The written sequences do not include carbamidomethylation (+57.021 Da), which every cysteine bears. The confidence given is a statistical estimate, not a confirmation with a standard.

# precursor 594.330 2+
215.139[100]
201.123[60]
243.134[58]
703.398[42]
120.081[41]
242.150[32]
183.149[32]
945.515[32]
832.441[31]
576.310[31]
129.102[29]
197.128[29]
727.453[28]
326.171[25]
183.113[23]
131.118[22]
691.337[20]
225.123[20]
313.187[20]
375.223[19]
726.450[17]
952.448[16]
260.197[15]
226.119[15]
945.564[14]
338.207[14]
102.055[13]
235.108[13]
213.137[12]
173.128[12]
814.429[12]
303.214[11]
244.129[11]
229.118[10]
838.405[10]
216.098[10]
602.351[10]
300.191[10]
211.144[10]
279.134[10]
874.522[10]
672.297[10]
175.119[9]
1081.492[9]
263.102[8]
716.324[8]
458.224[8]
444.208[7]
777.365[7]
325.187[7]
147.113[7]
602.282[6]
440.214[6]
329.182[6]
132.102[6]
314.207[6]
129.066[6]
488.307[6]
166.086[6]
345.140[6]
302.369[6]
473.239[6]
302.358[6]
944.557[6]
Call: EILETNIDKL, 99%
Formula: C52H90N12O19 | Monoisotopic mass: 1186.6445 Da | Backbone bonds with an ion: 8 of 9 | Taxon: Legionella pneumophila | Measured neutral mass: 1186.645 Da | Termini: one end was not made by the enzyme | Stretches of unproven order: E1-I2
Ions assigned: 132.102 y1, 260.197 y2, 375.223 y3, 488.307 y4, 602.351 y5, 703.398 y6, 832.441 y7, 945.515 y8, 243.134 b2, 814.429 y7-H2O, 225.123 b2-H2O, 338.207 b3-H2O, 102.055 a1, 215.139 a2, 329.182 int TNI, 345.140 int ETN, 444.208 int TNID, 458.224 int LETN

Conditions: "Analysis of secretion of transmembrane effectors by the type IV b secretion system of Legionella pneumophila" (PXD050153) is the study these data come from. The material is from Legionella pneumophila. Proteolysis: trypsin. Mass spectrometer: Q Exactive. Fragmentation method: HCD.